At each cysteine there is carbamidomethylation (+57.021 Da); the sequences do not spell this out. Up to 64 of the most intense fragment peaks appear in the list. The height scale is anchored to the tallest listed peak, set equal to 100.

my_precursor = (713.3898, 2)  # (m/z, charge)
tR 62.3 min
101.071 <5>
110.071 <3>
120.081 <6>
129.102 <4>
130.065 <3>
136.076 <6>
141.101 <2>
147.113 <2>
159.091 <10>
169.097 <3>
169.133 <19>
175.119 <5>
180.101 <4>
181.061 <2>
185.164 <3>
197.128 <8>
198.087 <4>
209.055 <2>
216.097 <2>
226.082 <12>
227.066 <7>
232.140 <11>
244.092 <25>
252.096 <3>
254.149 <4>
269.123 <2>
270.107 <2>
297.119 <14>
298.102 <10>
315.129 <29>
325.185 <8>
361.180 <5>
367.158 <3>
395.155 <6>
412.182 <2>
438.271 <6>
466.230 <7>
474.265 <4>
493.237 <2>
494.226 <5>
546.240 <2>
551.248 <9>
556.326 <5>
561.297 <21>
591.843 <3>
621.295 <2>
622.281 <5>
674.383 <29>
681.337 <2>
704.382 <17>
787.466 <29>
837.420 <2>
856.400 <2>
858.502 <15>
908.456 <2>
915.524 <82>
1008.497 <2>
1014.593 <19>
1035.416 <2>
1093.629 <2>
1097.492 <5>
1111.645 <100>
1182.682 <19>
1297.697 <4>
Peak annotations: [(175.119, "y(1)"), (232.140, "y(2)"), (361.180, "y(3)"), (474.265, "y(4)"), (561.297, "y(5)"), (674.383, "y(6)"), (787.466, "y(7)"), (858.502, "y(8)"), (915.524, "y(9)"), (1014.593, "y(10)"), (1111.645, "y(11)"), (556.326, "y(11)++"), (1182.682, "y(12)"), (591.843, "y(12)++"), (1297.697, "y(13)"), (244.092, "b(2)"), (315.129, "b(3)"), (412.182, "b(4)"), (1093.629, "y(11)-H2O"), (226.082, "b(2)-H2O"), (227.066, "b(2)-NH3"), (297.119, "b(3)-H2O"), (298.102, "b(3)-NH3"), (395.155, "b(4)-NH3"), (493.237, "b(5)-H2O"), (494.226, "b(5)-NH3"), (551.248, "b(6)-NH3"), (621.295, "b(7)-H2O"), (622.281, "b(7)-NH3"), (101.071, "a(1)"), (216.097, "a(2)"), (704.382, "prec-H2O++"), (141.101, "int AP-CO"), (169.097, "int AP"), (169.133, "int PV-CO"), (197.128, "int PV"), (254.149, "int PVG"), (325.185, "int APVG"), (438.271, "int PVGAI")]
Shortlist: {"QDAPVGAIISLEGR": 0.99}
Mods: none | Elemental formula: C61H104N18O21 | Monoisotopic mass: 1424.7623 Da | Mass error: +1.9 ppm | Backbone bonds with an ion: 13 of 13 | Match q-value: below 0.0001 | Source protein: RNA helicase (SMACR_06726, A0A8S8ZT59) | Location: 206-219 | Species: Sordaria macrospora | Observed mass: 1424.765 Da

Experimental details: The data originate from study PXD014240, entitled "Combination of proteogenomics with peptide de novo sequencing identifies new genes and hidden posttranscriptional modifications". The sample was taken from Sordaria macrospora. The sample: strain: R19027 (wild type); genotype: wild type; genome: PRJNA391581; material: mycelium; time: 7 days; medium: BMM liquid medium; method: trypsin digestion, pH 8. Protease for the digest: trypsin.